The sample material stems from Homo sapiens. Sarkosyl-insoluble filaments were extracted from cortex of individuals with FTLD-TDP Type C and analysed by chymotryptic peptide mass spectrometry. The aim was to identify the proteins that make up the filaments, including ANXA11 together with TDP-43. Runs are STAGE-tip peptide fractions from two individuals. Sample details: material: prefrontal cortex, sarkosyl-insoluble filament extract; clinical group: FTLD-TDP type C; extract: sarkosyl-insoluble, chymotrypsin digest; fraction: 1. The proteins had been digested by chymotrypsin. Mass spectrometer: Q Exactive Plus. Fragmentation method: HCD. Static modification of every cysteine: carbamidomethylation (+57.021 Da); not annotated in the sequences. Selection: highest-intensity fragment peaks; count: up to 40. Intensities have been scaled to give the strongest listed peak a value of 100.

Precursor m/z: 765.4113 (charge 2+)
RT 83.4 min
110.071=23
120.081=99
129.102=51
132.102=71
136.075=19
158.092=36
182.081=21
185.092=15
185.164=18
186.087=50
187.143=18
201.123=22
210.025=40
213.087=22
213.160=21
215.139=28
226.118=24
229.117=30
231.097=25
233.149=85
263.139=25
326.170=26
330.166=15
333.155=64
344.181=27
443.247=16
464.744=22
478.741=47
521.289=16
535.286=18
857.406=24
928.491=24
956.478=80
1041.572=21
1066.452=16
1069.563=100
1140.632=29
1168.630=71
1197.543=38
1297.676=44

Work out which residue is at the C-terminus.
That is leucine or isoleucine (L/I).

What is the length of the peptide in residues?
13 residues.

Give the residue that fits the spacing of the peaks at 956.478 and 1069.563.
Difference 113.085, in line with leucine or isoleucine (L/I) (residue mass 113.084).

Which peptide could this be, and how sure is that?
1. IDQTRENVLVETL (high)

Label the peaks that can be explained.
b9: 1069.563
y2: 233.149
b8: 956.478
b10: 1168.630
y1: 132.102
b8^2: 478.741
b11: 1297.676
b2: 229.117
a10: 1140.632
y2-H2O: 215.139
y3-H2O: 344.181
internal-ET: 231.097
b7: 857.406
a2: 201.123
internal-ET-H2O: 213.087
internal-VL: 213.160
a9: 1041.572
internal-VL-CO: 185.164
b9^2: 535.286
y4-H2O: 443.247
internal-VET: 330.166

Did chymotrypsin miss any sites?
No cut occurred after L9, so the count is 1.

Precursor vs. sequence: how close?
Error in ppm: -1.1 (calculated m/z 765.4121).

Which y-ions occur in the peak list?
y1 and y2.

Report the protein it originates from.
Amine oxidase [flavin-containing] B (MAOB, P27338), residues 238 to 250.